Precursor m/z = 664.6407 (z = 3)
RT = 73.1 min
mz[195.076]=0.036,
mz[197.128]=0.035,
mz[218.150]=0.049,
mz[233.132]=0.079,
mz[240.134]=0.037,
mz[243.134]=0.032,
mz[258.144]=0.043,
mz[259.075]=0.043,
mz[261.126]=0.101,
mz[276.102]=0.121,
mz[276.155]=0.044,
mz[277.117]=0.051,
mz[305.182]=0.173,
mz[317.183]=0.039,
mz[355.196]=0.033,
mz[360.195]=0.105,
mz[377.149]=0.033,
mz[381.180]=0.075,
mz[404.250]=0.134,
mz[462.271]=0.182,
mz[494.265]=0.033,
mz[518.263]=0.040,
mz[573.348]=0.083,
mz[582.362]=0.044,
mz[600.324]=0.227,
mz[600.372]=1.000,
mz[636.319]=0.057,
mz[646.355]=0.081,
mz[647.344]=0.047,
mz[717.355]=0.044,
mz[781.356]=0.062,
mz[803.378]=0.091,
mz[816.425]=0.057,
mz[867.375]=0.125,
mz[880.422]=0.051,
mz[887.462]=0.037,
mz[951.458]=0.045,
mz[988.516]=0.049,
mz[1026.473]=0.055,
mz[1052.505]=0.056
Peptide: APEKLEDQDVDEEISM[+15.9949]K - strong
Modified residues: oxidation on M16
Molecular formula: C82H134N20O35S
Calculated monoisotopic mass: 1990.9041 Da
Error: -1.9 ppm
Share of listed intensity explained: 13%
Cleavages seen: 4 of 16
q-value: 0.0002
Protein: Transcriptional regulator (CT1571, Q8KC55)
Residues: 157-173
Precursor neutral mass: 1990.900 Da
Fragment annotation: y2-NH3 = 277.117, y3-CH4SO = 317.183, y3 = 381.180, y4 = 494.265, y7-CH4SO = 803.378, y7 = 867.375, b9 = 1026.473
Probably mixed in: M[+15.9949]QTAVM[+15.9949]GDPFAK/2 at m/z 664.31, with y2 = 218.150, b2 = 276.102, b3 = 377.149, y4 = 462.271, y7 = 781.356, y8 = 880.422, y9 = 951.458, y10 = 1052.505

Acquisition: Sampled organism(s): Chlorobaculum tepidum TLS. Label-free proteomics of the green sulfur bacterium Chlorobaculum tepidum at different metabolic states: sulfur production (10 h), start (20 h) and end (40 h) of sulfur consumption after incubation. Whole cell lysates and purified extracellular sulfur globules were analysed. The sample: material: whole cell lysate; time: 40 hours post incubation. Protein digestion was performed with trypsin. The peptide ions were fragmented by HCD.